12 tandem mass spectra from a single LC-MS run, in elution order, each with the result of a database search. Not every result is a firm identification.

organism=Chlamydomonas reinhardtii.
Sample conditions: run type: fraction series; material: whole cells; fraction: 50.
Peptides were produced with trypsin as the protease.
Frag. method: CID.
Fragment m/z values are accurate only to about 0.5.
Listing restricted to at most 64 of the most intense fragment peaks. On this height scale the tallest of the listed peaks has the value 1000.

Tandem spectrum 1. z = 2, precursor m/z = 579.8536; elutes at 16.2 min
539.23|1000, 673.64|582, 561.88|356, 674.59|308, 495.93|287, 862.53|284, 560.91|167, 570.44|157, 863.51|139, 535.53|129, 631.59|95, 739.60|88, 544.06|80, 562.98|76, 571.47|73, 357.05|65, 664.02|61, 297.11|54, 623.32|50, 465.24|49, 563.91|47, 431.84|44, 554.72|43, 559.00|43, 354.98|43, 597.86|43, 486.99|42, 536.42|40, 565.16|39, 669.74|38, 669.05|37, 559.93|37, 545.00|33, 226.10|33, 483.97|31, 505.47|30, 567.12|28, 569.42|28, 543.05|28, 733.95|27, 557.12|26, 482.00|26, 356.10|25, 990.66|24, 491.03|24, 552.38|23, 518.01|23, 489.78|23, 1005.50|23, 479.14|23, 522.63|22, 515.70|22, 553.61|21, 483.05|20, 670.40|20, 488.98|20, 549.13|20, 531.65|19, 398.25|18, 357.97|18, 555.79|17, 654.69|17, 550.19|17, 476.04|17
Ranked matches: {"APKPAAPKPGPK": "99%"}
Taxon: Chlamydomonas reinhardtii
Order not fixed by the main ion series: P4-A5, P7-K8, P9-K12
Peaks accounted for:
| m/z | ion |
|---|---|
| 398.25 | y4 |
| 623.32 | y6 |
| 862.53 | y9 |
| 990.66 | y10 |
| 495.93 | y10 2+ |
| 544.06 | y11 2+ |
| 297.11 | b3 |
| 465.24 | b5 |
| 226.10 | y2-H2O |
| 863.51 | y9 isotope |

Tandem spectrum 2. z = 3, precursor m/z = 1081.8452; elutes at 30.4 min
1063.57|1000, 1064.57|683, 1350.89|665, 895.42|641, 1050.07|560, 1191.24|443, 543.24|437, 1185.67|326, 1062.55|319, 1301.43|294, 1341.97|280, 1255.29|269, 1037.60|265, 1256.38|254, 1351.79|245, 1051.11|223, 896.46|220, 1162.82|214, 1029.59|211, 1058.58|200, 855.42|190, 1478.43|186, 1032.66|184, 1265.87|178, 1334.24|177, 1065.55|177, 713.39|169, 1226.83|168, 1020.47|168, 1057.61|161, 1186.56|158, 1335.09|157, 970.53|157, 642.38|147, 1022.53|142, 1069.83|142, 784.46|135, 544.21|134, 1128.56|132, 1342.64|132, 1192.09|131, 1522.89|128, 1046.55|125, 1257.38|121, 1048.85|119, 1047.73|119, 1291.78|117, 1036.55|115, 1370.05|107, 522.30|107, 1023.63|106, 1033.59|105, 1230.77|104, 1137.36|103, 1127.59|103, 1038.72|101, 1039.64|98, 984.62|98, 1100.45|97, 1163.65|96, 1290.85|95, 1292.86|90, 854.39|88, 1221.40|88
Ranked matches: {"QASMSASAGAGPGAPSRQESSAAGASDAAAVPAEAR picked at isotope +1": "95%"}
Taxon: Chlamydomonas reinhardtii
Order not fixed by the main ion series: Q1-S5, P12-A14, P15-A23, P32-R36
Peaks accounted for:
| m/z | ion |
|---|---|
| 543.24 | y5 |
| 642.38 | y6 |
| 713.39 | y7 |
| 784.46 | y8 |
| 855.42 | y9 |
| 970.53 | y10 |
| 1057.61 | y11 |
| 1128.56 | y12 |
| 1185.67 | y13 |
| 1050.07 | y22 2+ |
| 1162.82 | y25 2+ |
| 1191.24 | y26 2+ |
| 1226.83 | y27 2+ |
| 1255.29 | y28 2+ |
| 1290.85 | y29 2+ |
| 1334.24 | y30 2+ |
| 1370.05 | y31 2+ |
| 1029.59 | b23 2+ |
| 1137.36 | b26 2+ |
| 1265.87 | b29 2+ |
| 1301.43 | b30 2+ |
| 1350.89 | b31 2+ |
| 544.21 | y5 isotope |
| 1186.56 | y13 isotope |

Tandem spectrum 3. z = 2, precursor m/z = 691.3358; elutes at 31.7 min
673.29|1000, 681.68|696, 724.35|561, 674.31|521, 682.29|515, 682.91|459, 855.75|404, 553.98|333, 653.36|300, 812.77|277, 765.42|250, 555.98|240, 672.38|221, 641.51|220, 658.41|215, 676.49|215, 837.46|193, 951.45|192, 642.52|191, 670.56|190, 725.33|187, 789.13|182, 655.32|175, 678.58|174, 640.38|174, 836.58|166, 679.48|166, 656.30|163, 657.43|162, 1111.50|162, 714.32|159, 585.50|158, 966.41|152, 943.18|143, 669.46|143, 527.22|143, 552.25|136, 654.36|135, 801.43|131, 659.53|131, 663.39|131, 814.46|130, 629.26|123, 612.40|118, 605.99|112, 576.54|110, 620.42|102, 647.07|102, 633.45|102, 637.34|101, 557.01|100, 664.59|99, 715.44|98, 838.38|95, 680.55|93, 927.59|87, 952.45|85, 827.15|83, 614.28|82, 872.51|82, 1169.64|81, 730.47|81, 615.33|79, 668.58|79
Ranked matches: {"LGVC[Carbamidomethyl]NLATC[Carbamidomethyl]TGSK picked at isotope +1": "99%"}
Taxon: Chlamydomonas reinhardtii
Order not fixed by the main ion series: L1-G2, C9-K13
Peaks accounted for:
| m/z | ion |
|---|---|
| 552.25 | y5 |
| 653.36 | y6 |
| 724.35 | y7 |
| 837.46 | y8 |
| 951.45 | y9 |
| 1111.50 | y10 |
| 605.99 | y11 2+ |
| 527.22 | b5-NH3 |
| 640.38 | b6-NH3 |
| 681.68 | prec-H2O 2+ |
| 654.36 | y6 isotope |
| 725.33 | y7 isotope |
| 838.38 | y8 isotope |
| 952.45 | y9 isotope |

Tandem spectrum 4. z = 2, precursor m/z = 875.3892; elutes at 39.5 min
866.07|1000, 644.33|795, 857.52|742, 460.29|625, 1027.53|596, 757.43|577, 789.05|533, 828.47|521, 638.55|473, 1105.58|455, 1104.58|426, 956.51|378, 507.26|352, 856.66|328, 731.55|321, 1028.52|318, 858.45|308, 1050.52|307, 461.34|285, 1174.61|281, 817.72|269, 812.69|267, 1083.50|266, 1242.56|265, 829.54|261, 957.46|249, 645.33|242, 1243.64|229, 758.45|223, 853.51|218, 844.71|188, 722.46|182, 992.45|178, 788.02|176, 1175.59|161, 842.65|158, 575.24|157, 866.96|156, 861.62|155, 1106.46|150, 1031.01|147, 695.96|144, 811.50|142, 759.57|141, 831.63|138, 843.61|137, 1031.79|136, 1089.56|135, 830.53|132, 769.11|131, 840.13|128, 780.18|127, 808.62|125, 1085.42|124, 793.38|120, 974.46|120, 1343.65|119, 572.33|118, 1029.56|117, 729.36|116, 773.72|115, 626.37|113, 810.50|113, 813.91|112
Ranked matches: {"GDDADTFAQALHTC[Carbamidomethyl]AR picked at isotope +1": "99%"}
Taxon: Chlamydomonas reinhardtii
Order not fixed by the main ion series: G1-D2, C14-A15
Peaks accounted for:
| m/z | ion |
|---|---|
| 507.26 | y4 |
| 644.33 | y5 |
| 757.43 | y6 |
| 828.47 | y7 |
| 956.51 | y8 |
| 1027.53 | y9 |
| 1174.61 | y10 |
| 638.55 | y11 2+ |
| 695.96 | y12 2+ |
| 731.55 | y13 2+ |
| 789.05 | y14 2+ |
| 575.24 | b6 |
| 793.38 | b8 |
| 992.45 | b10 |
| 1105.58 | b11 |
| 1242.56 | b12 |
| 1343.65 | b13 |
| 788.02 | b15 2+ |
| 974.46 | b10-H2O |
| 866.07 | prec-H2O 2+ |
| 645.33 | y5 isotope |
| 758.45 | y6 isotope |
| 829.54 | y7 isotope |
| 957.46 | y8 isotope |
| 1028.52 | y9 isotope |
| 1106.46 | b11 isotope |
| 1175.59 | y10 isotope |
| 1243.64 | b12 isotope |

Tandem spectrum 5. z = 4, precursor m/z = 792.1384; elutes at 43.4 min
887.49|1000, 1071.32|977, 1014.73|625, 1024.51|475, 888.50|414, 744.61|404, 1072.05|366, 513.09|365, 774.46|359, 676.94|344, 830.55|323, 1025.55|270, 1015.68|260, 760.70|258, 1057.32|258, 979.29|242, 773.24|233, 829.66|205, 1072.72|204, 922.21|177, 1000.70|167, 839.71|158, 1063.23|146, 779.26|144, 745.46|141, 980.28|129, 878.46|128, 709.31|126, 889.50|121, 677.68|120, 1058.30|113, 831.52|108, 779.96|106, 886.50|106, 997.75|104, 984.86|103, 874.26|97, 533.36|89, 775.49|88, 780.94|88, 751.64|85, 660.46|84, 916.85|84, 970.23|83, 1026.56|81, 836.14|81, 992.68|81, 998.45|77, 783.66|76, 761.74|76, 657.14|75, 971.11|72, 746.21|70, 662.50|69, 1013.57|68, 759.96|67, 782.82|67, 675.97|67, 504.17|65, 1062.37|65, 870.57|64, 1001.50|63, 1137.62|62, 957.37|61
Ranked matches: {"TRC[Carbamidomethyl]DEVAAALREDGINANALHGGLNQNER picked at isotope +1": "95%"}
Taxon: Chlamydomonas reinhardtii
Order not fixed by the main ion series: T1-D4, E5-D13, G14-I15, N16-A17, G23-L24, N25-E28
Peaks accounted for:
| m/z | ion |
|---|---|
| 660.46 | y5 |
| 830.55 | y7 |
| 887.49 | y8 |
| 1024.51 | y9 |
| 513.09 | y9 2+ |
| 1137.62 | y10 |
| 839.71 | y16 2+ |
| 533.36 | b4 |
| 744.61 | b13 2+ |
| 829.66 | b15 2+ |
| 922.21 | b17 2+ |
| 979.29 | b18 2+ |
| 1014.73 | b19 2+ |
| 676.94 | b19 3+ |
| 1071.32 | b20 2+ |
| 997.75 | b28 3+ |
| 870.57 | y8-NH3 |
| 957.37 | b9-NH3 |
| 773.24 | y6 or b14 2+ |
| 886.50 | b16 2+ or b8-NH3 |
| 916.85 | y26 3+ or b26 3+ |
| 831.52 | y7 isotope |
| 888.50 | y8 isotope |
| 1025.55 | y9 isotope |

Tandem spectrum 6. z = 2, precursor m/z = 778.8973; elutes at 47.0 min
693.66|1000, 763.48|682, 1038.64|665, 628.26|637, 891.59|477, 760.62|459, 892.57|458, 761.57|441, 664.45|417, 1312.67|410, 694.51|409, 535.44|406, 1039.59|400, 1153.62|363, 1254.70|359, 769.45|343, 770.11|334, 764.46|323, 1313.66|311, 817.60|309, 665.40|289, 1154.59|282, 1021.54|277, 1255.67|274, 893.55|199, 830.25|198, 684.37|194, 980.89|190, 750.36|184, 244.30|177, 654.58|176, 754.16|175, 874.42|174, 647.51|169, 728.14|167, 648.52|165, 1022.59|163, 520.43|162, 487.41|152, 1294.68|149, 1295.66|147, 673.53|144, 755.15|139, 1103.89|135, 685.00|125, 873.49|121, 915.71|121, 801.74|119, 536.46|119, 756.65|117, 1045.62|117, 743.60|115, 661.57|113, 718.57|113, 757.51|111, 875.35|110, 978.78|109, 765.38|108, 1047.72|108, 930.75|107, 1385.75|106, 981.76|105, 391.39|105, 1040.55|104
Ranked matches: {"GLMTDFKVEGSFPK picked at isotope +1": "99%"}
Order not fixed by the main ion series: G1-L2, G10-S11, P13-K14
Peaks accounted for:
| m/z | ion |
|---|---|
| 244.30 | y2 |
| 391.39 | y3 |
| 535.44 | y5 |
| 664.45 | y6 |
| 763.48 | y7 |
| 891.59 | y8 |
| 1038.64 | y9 |
| 1153.62 | y10 |
| 1254.70 | y11 |
| 628.26 | y11 2+ |
| 1385.75 | y12 |
| 693.66 | y12 2+ |
| 665.40 | b6 |
| 1021.54 | b9 |
| 1312.67 | b12 |
| 874.42 | b8-H2O |
| 1294.68 | b12-H2O |
| 769.45 | prec-H2O 2+ |
| 536.46 | y5 isotope |
| 764.46 | y7 isotope |
| 875.35 | b8-H2O isotope |
| 1022.59 | b9 isotope |
| 1039.59 | y9 isotope |
| 1154.59 | y10 isotope |
| 1255.67 | y11 isotope |
| 1313.66 | b12 isotope |

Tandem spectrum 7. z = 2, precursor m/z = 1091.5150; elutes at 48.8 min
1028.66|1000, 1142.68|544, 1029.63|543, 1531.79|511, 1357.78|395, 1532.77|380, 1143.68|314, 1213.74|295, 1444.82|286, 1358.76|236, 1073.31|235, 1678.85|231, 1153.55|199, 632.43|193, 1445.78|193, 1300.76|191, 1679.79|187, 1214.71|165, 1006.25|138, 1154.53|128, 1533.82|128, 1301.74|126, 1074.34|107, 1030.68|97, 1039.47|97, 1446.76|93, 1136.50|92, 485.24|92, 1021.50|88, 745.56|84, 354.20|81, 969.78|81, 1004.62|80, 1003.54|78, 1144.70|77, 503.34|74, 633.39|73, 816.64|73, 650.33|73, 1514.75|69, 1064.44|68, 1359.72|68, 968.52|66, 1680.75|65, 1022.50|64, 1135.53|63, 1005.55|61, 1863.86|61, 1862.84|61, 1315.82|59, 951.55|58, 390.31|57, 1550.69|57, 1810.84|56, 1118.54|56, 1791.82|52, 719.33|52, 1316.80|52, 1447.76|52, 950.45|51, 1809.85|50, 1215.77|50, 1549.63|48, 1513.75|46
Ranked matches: {"ENQMFSSGSANPDALELAATK picked at isotope +1": "99%"}
Taxon: Chlamydomonas reinhardtii
Order not fixed by the main ion series: E1-N2, M4-F5, P12-D13, E16-L17, A19-K21
Peaks accounted for:
| m/z | ion |
|---|---|
| 390.31 | y4 |
| 632.43 | y6 |
| 745.56 | y7 |
| 816.64 | y8 |
| 1028.66 | y10 |
| 1142.68 | y11 |
| 1213.74 | y12 |
| 1300.76 | y13 |
| 1357.78 | y14 |
| 1444.82 | y15 |
| 1531.79 | y16 |
| 1809.85 | y18 |
| 969.78 | y19 2+ |
| 650.33 | b5 |
| 968.52 | b9 |
| 1039.47 | b10 |
| 1153.55 | b11 |
| 1549.63 | b15 |
| 1791.82 | b17 |
| 1862.84 | b18 |
| 1513.75 | y16-H2O |
| 1514.75 | y16-NH3 |
| 354.20 | b3-H2O |
| 485.24 | b4-H2O |
| 719.33 | b6-H2O |
| 950.45 | b9-H2O |
| 951.55 | b9-NH3 |
| 1021.50 | b10-H2O |
| 1135.53 | b11-H2O |
| 1136.50 | b11-NH3 |
| 1678.85 | y17 or b16 |
| 1029.63 | y10 isotope |
| 1143.68 | y11 isotope |
| 1154.53 | b11 isotope |
| 1214.71 | y12 isotope |
| 1301.74 | y13 isotope |
| 1358.76 | y14 isotope |
| 1445.78 | y15 isotope |
| 1532.77 | y16 isotope |
| 1550.69 | b15 isotope |
| 1810.84 | y18 isotope |
| 1863.86 | b18 isotope |

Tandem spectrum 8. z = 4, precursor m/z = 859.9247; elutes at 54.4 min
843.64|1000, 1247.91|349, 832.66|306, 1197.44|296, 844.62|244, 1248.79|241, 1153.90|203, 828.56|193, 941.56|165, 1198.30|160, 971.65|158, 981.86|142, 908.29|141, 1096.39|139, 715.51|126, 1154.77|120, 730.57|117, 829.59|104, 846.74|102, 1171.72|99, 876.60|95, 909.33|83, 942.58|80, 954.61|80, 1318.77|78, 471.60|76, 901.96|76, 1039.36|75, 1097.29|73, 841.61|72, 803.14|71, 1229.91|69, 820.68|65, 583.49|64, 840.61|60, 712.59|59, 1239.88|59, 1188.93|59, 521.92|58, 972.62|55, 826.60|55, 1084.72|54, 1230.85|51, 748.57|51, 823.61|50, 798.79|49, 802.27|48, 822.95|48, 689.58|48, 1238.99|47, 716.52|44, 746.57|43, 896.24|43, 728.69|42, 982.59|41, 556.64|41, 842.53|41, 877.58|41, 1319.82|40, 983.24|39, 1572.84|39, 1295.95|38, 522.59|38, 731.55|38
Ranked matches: {"RQSVEDLLTSDNDFGIEENHLLEQYTLQK picked at isotope +2": "75%", "RQSVEDLLTSDNDFGIEEN[Deamidated]HLLEQYTLQK picked at isotope +1": "15%", "RQSVEDLLTSDN[Deamidated]DFGIEENHLLEQYTLQK picked at isotope +1": "5%"}
Taxon: Chlamydomonas reinhardtii
Peaks accounted for (best match):
| m/z | ion |
|---|---|
| 822.95 | y13 2+ |
| 908.29 | y15 2+ |
| 981.86 | y16 2+ |
| 1039.36 | y17 2+ |
| 1096.39 | y18 2+ |
| 1153.90 | y19 2+ |
| 1197.44 | y20 2+ |
| 1247.91 | y21 2+ |
| 715.51 | b6 |
| 828.56 | b7 |
| 941.56 | b8 |
| 521.92 | b9 2+ |
| 896.24 | b16 2+ |
| 716.52 | b6 isotope |
| 829.59 | b7 isotope |
| 942.58 | b8 isotope |

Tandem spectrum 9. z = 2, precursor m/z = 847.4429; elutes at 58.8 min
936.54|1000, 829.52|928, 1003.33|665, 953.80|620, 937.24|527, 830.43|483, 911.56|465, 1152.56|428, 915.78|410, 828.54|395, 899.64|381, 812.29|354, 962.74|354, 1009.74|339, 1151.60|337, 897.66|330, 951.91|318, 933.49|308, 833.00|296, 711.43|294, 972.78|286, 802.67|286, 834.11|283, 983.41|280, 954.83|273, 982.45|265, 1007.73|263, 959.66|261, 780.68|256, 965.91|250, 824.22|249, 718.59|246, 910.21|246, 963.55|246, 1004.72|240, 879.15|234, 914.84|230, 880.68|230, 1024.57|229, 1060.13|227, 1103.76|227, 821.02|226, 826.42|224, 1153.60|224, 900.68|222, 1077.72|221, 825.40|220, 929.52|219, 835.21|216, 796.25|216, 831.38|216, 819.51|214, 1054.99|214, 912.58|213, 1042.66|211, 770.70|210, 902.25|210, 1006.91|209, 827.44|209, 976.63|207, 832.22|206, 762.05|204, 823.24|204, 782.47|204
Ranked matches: no reliable match

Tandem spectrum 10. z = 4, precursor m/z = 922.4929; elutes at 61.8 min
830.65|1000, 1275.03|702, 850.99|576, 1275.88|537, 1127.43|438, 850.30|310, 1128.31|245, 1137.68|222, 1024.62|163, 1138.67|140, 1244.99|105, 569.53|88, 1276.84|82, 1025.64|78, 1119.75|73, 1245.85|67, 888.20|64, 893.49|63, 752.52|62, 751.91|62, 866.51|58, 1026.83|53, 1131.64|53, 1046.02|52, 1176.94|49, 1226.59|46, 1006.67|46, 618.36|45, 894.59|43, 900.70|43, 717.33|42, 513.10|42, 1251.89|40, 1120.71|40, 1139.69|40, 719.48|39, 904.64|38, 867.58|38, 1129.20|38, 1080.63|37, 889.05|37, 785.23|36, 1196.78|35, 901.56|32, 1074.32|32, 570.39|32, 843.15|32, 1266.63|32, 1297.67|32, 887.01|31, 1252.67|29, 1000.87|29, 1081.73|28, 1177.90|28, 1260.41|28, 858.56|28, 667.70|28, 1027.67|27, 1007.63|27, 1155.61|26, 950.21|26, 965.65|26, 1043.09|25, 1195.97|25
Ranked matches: {"ATAGGPLASAGGLLPVVPAGAALMGGIALVSHC[Carbamidomethyl]AEADTLK picked at isotope +2": "90%"}
Taxon: Chlamydomonas reinhardtii
Order not fixed by the main ion series: A1-L13, P15-V17, P18-V30, S31-K40
Peaks accounted for:
| m/z | ion |
|---|---|
| 1131.64 | y10 |
| 1127.43 | y23 2+ |
| 1275.03 | y26 2+ |
| 850.30 | y26 3+ |
| 1024.62 | b13 |
| 1137.68 | b14 |
| 569.53 | b14 2+ |
| 893.49 | b12-H2O |
| 894.59 | b12-H2O isotope |
| 1025.64 | b13 isotope |
| 1138.67 | b14 isotope |

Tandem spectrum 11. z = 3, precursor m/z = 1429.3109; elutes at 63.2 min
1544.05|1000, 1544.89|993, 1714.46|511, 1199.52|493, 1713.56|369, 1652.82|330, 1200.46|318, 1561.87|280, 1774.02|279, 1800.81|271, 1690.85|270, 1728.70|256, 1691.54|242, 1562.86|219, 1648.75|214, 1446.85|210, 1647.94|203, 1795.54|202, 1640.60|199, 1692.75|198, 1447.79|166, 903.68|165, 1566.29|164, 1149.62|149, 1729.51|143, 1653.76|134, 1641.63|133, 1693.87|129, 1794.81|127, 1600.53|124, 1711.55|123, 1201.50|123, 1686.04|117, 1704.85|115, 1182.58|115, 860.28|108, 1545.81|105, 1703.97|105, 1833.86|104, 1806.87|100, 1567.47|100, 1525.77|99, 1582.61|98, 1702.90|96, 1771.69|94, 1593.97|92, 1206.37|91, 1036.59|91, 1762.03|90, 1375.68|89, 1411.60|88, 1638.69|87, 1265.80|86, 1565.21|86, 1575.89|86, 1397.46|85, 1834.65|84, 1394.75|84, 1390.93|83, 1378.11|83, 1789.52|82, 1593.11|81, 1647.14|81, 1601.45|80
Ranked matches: {"ENEDQDEPEIPQEFMFESEGVIMDPSILMFAQQQQR picked at isotope +1": "90%"}
Taxon: Chlamydomonas reinhardtii
Order not fixed by the main ion series: E1-E7, P8-E9, P11-V21, I22-M23, P25-I27, F30-R36
Peaks accounted for:
| m/z | ion |
|---|---|
| 1036.59 | y8 |
| 1149.62 | y9 |
| 1446.85 | y12 |
| 1561.87 | y13 |
| 903.68 | y15 2+ |
| 1544.05 | y26 2+ |
| 1600.53 | y27 2+ |
| 1713.56 | y29 2+ |
| 860.28 | b7 |
| 1199.52 | b10 |
| 1690.85 | b29 2+ |
| 1200.46 | b10 isotope |
| 1447.79 | y12 isotope |
| 1562.86 | y13 isotope |

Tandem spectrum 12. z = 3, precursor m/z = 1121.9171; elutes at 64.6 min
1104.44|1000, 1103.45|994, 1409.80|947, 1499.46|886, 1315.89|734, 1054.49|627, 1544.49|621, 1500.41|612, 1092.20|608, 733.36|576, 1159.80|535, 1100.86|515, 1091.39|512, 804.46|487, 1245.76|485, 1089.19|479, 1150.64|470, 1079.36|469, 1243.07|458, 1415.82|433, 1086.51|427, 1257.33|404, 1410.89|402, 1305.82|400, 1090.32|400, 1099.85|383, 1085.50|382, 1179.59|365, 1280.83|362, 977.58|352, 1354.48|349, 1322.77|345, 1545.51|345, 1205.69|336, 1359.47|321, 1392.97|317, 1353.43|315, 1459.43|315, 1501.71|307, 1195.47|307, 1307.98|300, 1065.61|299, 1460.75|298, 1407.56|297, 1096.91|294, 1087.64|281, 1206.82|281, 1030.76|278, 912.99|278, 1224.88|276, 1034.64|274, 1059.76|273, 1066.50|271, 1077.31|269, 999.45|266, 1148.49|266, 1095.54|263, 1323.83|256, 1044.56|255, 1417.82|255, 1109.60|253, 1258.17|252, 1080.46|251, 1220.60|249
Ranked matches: {"KIENLDAVADTLEELWISYNQIASLSGIEK picked at isotope +1": "90%"}
Taxon: Chlamydomonas reinhardtii
Order not fixed by the main ion series: K1-I17, Y19-I22, G27-I28, E29-K30
Peaks accounted for:
| m/z | ion |
|---|---|
| 733.36 | y7 |
| 804.46 | y8 |
| 1322.77 | y12 |
| 1409.80 | y13 |
| 977.58 | b17 2+ |
| 1315.89 | b23 2+ |
| 1359.47 | b24 2+ |
| 1415.82 | b25 2+ |
| 1459.43 | b26 2+ |
| 1544.49 | b28 2+ |
| 1159.80 | y11 or b20 2+ |
| 1323.83 | y12 isotope |
| 1410.89 | y13 isotope |